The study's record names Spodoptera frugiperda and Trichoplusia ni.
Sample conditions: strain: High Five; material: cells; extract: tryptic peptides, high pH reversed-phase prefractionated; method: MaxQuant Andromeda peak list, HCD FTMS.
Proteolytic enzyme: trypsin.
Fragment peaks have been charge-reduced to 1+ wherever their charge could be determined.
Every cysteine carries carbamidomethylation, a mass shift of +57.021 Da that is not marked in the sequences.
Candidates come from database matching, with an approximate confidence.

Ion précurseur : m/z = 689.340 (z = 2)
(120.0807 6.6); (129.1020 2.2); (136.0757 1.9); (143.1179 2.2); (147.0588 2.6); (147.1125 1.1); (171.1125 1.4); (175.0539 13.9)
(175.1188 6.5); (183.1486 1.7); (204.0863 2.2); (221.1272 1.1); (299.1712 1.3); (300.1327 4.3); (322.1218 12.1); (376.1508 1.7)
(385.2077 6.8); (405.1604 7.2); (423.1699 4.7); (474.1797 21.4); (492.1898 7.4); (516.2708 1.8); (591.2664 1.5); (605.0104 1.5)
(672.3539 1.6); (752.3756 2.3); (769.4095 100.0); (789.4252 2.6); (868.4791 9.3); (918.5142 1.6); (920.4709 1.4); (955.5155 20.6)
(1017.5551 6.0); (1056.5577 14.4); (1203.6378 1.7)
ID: (carb)-MFTSVPGVFGHR (very likely)
Modified residues: carbamylation on the N-terminus; Formula: C62H92N18O16S; Cleavages seen: 8 of 11; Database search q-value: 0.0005; Neutral mass: 1376.665 Da; Order taken from the database: G7-V8, F9-H11
Peak annotations:
imm(F)	120.08
a1	147.06
b1	175.05
y1	175.12
b2	322.12
y7++	385.21
b3-H2O	405.16
b3	423.17
b4-H2O	492.19
y4	516.27
y6	672.35
y7	769.41
y8	868.48
y9	955.52
y10	1056.56
y11	1203.64